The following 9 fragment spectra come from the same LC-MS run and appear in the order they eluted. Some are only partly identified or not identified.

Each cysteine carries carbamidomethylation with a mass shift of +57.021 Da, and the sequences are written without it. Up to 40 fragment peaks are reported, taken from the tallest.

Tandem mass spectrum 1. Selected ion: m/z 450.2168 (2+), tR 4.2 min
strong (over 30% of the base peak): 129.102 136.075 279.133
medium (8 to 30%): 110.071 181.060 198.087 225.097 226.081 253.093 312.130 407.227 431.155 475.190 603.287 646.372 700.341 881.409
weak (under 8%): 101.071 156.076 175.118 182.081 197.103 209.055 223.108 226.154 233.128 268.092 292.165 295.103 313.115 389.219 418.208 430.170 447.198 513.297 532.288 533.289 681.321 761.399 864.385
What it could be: unidentified

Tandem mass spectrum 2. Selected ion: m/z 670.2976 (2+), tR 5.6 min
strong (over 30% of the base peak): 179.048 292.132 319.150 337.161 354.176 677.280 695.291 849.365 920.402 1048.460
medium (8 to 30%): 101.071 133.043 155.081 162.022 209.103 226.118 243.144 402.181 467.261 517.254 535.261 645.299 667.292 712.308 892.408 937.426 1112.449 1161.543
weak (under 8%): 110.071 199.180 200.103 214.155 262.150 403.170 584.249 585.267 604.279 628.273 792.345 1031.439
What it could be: not identified

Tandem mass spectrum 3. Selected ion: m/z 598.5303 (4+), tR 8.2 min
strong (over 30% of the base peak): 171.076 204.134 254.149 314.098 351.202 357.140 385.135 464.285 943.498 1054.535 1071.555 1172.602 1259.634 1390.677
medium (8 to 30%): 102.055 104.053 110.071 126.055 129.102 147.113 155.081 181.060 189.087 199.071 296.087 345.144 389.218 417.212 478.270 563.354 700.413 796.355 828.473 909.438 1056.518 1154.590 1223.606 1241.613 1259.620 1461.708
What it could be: unknown

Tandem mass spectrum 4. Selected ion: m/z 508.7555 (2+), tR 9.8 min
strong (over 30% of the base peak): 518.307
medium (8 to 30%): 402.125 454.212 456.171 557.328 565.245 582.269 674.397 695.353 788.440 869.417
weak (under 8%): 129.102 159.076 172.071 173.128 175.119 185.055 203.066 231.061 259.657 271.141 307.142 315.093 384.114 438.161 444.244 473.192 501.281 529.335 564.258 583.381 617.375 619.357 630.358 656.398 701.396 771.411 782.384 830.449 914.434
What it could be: unidentified

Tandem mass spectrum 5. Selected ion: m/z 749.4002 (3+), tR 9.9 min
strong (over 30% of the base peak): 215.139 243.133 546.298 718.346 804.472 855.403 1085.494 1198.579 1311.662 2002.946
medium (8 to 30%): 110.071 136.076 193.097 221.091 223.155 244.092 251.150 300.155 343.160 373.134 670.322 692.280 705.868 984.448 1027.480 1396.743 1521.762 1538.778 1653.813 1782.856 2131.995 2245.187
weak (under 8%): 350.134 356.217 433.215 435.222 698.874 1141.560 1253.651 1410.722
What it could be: no reliable match

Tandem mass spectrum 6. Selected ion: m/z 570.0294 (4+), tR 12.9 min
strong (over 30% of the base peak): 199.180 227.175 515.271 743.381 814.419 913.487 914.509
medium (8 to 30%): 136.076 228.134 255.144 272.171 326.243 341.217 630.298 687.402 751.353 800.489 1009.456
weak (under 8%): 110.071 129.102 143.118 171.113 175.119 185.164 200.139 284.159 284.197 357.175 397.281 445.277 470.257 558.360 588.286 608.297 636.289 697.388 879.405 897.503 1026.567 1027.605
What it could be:
1. YPQCLHMLELLQYEHFR (0.75)
Assigned peaks: 136.076 = Imm-Y, 751.353 = y(5), 879.405 = y(6), 588.286 = y(4), 175.119 = y(1), 110.071 = Imm-H

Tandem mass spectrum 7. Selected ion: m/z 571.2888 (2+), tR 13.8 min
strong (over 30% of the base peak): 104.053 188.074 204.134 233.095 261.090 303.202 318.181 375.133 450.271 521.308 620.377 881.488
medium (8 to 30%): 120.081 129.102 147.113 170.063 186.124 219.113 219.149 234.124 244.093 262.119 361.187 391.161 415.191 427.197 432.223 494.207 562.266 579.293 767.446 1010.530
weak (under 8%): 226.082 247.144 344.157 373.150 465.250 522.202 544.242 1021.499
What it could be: no confident match

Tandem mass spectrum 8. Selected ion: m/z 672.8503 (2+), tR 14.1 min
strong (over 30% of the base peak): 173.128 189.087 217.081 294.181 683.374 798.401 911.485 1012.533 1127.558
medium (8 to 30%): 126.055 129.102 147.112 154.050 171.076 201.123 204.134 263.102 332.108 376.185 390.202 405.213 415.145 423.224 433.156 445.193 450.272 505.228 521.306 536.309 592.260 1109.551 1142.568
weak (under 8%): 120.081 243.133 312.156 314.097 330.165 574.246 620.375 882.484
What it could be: no peptide assigned

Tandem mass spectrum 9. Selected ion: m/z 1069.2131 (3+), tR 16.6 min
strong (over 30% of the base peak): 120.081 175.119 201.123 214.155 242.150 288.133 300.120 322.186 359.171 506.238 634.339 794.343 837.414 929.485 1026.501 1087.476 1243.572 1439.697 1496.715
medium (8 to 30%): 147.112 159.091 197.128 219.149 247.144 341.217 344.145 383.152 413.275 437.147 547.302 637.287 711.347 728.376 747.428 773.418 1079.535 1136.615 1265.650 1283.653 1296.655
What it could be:
1. VFLPSHSLDTVSPSDTLLCFELLSSELAK (0.90)
Matched intensity: 34%
Assigned peaks: 634.339 = y(6), 120.081 = Imm-F, 1026.501 = b(19)-H2O++, 300.120 = internal PSD, 201.123 = y(2)-NH3, 1265.650 = b(12)-H2O, 247.144 = b(2), 437.147 = internal CFE, 1296.655 = y(11), 547.302 = y(5), 1283.653 = b(12), 1136.615 = y(10), 747.428 = y(7), 219.149 = a(2), 147.112 = y(1), 1079.535 = b(10)-H2O

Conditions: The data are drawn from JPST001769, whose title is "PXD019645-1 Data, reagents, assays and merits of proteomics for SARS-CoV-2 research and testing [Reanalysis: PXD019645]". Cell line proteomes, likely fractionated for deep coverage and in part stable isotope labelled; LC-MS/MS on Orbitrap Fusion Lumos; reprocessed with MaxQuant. Digested with trypsin. MS instrument: Orbitrap Fusion Lumos.